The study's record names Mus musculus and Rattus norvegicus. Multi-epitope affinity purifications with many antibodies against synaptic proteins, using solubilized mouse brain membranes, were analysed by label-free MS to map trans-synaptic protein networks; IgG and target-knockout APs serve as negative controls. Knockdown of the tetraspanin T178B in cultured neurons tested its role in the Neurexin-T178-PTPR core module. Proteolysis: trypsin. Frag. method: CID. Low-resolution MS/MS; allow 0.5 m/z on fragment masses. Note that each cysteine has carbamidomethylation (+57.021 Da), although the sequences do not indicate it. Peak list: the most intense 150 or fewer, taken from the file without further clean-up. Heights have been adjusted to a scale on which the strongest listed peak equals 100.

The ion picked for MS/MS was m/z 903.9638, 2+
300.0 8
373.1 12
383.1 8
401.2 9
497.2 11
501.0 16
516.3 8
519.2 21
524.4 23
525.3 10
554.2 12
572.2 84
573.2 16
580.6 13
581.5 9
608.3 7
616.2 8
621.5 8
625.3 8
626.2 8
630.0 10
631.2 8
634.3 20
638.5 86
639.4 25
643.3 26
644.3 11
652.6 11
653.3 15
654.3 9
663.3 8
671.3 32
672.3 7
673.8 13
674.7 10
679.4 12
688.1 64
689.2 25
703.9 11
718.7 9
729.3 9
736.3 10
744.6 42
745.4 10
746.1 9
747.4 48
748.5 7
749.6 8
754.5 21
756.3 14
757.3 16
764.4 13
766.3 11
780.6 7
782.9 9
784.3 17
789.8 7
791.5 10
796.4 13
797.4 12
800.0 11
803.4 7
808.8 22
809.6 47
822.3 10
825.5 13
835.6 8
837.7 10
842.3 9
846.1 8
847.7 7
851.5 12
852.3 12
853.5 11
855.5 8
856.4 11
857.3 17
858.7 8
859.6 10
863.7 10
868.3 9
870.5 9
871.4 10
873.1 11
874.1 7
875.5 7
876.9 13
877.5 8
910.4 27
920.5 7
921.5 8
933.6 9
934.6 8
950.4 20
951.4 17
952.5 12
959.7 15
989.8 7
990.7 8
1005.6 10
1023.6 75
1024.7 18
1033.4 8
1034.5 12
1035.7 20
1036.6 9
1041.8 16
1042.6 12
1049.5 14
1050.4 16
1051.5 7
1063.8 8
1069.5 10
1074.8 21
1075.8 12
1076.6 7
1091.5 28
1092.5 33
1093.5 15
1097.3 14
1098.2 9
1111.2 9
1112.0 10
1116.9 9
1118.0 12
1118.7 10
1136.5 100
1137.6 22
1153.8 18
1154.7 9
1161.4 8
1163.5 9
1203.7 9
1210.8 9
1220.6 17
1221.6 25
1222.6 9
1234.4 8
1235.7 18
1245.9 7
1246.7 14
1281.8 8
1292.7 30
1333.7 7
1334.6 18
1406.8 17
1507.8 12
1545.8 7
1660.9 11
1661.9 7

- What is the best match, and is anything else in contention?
  [Formyl]-EAATNGVLLYLDKEDK
Posterior probability: 0.85

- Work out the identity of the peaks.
  300.0 -> b3, 373.1 -> a4 or y3-H2O, 383.1 -> b4-H2O, 401.2 -> b4, 497.2 -> b5-H2O, 519.2 -> y4, 554.2 -> b6-H2O, 572.2 -> b6, 573.2 -> b6 iso1, 616.2 -> y5-H2O, 634.3 -> y5, 643.3 -> a7, 653.3 -> b7-H2O, 671.3 -> b7, 672.3 -> b7 iso1, 703.9 -> y12^2+, 729.3 -> y6-H2O, 747.4 -> y6, 748.5 -> y6 iso1, 754.5 -> y13^2+, 766.3 -> b8-H2O, 789.8 -> y14^2+, 825.5 -> y15^2+, 910.4 -> y7, 1023.6 -> y8, 1024.7 -> y8 iso1, 1136.5 -> y9, 1137.6 -> y9 iso1, 1235.7 -> y10, 1292.7 -> y11, 1406.8 -> y12, 1507.8 -> y13, 1545.8 -> b14, 1660.9 -> b15, 1661.9 -> b15 iso1

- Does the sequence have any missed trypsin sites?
  Count: 1. Location: after K13.